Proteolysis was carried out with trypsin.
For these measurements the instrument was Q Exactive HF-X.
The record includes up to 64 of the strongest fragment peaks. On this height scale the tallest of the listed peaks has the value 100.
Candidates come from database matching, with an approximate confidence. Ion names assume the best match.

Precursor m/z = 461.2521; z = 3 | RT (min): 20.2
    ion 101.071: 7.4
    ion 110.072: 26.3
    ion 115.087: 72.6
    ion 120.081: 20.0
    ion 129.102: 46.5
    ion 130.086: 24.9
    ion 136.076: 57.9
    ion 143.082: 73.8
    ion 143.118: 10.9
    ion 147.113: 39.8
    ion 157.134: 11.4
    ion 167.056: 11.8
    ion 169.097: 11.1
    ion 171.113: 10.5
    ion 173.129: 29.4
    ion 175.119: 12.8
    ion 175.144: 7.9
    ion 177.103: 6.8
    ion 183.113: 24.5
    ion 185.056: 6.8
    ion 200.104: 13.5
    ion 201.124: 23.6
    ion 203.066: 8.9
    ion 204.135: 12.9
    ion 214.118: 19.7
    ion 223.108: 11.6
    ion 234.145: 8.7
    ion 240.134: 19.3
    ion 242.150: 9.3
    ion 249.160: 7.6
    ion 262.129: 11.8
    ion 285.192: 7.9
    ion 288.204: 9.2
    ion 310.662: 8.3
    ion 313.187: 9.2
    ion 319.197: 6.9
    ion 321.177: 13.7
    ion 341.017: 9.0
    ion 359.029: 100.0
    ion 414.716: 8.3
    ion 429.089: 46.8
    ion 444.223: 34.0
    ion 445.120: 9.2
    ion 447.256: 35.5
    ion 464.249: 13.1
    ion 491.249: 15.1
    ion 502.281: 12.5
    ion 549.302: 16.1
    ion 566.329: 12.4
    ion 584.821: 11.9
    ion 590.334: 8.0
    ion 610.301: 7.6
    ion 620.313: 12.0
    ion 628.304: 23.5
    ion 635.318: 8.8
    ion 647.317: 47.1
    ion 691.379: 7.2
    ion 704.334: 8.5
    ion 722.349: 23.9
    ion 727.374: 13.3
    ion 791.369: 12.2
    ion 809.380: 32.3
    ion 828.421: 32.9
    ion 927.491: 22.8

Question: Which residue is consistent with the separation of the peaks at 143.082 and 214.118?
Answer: Between the peaks lies a gap of 71.036, matching alanine (A), for which the residue mass is 71.037.

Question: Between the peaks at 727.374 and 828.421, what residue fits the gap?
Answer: The spacing comes out at 101.047. That corresponds to threonine (T), residue mass 101.048.

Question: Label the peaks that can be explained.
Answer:
| m/z | ion |
|---|---|
| 110.072 | imm H |
| 115.087 | a2 |
| 129.102 | y1-H2O |
| 130.086 | y1-NH3 |
| 143.082 | b2 |
| 147.113 | y1 |
| 200.104 | AAG internal |
| 214.118 | b3 |
| 242.150 | AGL internal |
| 313.187 | AAGL internal |
| 319.197 | y3 |
| 414.716 | y8^2 |
| 464.249 | y9^2 |
| 491.249 | y5 |
| 549.302 | y11^2 |
| 584.821 | y12^2 |
| 610.301 | y6-H2O |
| 628.304 | y6 |
| 691.379 | parent^2 |
| 727.374 | y7 |
| 828.421 | y8 |
| 927.491 | y9 |

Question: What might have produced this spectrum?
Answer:
1) AAAAGLVTVHGDATK: 99%